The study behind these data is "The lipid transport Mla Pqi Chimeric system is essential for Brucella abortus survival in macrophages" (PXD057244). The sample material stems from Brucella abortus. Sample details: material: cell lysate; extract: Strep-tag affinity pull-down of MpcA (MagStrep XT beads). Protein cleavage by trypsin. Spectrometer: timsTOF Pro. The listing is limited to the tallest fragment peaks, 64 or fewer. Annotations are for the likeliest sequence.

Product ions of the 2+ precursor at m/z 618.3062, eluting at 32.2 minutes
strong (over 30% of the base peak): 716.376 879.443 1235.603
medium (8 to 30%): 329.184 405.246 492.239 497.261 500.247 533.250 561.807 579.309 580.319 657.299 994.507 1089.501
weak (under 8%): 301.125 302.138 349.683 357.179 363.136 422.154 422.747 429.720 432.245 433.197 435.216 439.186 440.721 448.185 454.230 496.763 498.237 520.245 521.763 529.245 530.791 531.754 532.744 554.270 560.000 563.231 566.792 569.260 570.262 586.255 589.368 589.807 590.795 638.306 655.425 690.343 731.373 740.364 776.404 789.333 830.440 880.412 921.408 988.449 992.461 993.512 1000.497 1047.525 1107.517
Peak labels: 432.245 (y(4)), 579.309 (y(5)), 716.376 (y(6)), 879.443 (y(7)), 496.763 (y(8)++), 554.270 (y(9)++), 589.807 (y(10)++), 357.179 (b(4)), 520.245 (b(5)), 657.299 (b(6)), 1089.501 (b(10)), 349.683 (y(6)-H2O++), 329.184 (a(4)), 1235.603 (parent), 529.245 (internal DLYH), 497.261 (y(8)++ isotope)
Call: GADLYHFDGLK
Probability: 0.99
PTMs: none | Precursor mass error: -0.3 ppm | Explained intensity: 47% | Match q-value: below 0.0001 | From protein: Hypothetical membrane protein (BruAb2_0639, Q577Y4) | Neutral mass: 1234.598 Da